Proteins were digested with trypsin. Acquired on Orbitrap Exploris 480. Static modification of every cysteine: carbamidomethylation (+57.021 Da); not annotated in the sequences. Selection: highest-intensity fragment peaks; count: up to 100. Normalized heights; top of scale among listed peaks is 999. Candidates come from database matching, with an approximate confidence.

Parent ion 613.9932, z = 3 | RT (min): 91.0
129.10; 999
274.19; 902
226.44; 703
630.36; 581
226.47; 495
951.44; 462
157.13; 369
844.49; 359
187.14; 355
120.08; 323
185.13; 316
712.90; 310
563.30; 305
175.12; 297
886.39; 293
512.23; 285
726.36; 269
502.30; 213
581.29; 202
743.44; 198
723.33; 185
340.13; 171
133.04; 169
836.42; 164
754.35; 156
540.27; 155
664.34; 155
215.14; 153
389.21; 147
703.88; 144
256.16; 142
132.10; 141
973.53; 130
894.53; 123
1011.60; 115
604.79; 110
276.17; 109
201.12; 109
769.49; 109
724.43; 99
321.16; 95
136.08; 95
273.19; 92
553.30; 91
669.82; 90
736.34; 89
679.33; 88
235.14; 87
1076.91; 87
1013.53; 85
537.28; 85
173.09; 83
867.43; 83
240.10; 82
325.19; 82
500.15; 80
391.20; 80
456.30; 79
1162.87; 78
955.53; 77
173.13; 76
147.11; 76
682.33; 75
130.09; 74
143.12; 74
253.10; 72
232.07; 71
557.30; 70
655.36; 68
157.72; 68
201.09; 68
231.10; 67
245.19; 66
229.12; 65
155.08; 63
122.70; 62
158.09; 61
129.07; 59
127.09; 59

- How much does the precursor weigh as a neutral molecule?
  First m/z − 1.00728, then × 3: 1838.958 Da.

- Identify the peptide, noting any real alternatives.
  1. ALACPPGSLETLQLDVR, 99%

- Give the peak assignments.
  133.04,C(cam) immonium
157.13,a2
158.09,y1-NH3
175.12,y1
185.13,b2
256.16,b3
274.19,y2
389.21,y3
502.30,y4
581.29,internal PPGSLE
630.36,y5
655.36,y12-H2O²⁺
703.88,y13-H2O²⁺
712.90,y13²⁺
726.36,a8
736.34,b8-H2O
743.44,y6
754.35,b8
844.49,y7
867.43,b9
973.53,y8

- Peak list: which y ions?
  y1, y2, y3, y4, y5, y6, y7, y8 and y13.

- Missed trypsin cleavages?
  No missed cleavages.

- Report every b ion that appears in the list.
  b2, b3, b8 and b9.